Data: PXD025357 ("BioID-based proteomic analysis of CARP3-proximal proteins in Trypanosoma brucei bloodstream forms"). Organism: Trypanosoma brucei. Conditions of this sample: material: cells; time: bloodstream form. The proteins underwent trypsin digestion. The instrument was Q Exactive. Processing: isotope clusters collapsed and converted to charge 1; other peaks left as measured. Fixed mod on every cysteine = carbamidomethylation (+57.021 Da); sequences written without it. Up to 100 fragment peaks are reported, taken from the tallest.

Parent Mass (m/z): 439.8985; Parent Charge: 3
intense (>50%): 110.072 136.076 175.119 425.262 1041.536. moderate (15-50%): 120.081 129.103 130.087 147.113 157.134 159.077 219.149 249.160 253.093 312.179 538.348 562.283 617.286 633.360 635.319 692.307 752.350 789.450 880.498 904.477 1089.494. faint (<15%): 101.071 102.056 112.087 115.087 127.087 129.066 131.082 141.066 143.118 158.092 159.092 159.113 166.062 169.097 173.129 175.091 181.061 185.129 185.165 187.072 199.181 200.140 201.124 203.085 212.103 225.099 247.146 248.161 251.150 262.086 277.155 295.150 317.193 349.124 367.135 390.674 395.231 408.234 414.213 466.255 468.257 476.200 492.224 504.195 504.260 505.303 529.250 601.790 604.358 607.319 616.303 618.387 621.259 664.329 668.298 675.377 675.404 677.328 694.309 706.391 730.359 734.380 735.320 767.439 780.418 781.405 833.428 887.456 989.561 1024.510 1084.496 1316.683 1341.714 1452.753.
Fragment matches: y1 +R (175.119); y2 +H (312.179); y3 +L (425.262); y4 +I (538.348); y5 +H (675.404); y6 +N (789.450); y6++ (395.231); y7 +D (904.477); y8 +H (1041.536); b2 +YL (277.155); b3 +H (414.213); b6++ +DNH (390.674); y1-NH3 (158.092); y2-NH3 (295.150); y3-NH3 (408.234); y7-NH3 (887.456); y8-NH3 (1024.510); a2 (249.160); internal-HD-CO (225.099); internal-LH (251.150); internal-HD (253.093); internal-HDN (367.135); internal-HDNH (504.195); Imm-H (110.072); Imm-R-NH3 (112.087); Imm-Y (136.076)
Interpretation: YLHDNHILHR
Probability: 99%
Calculated monoisotopic mass: 1316.6738 Da; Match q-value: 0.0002; Measured neutral mass: 1316.674 Da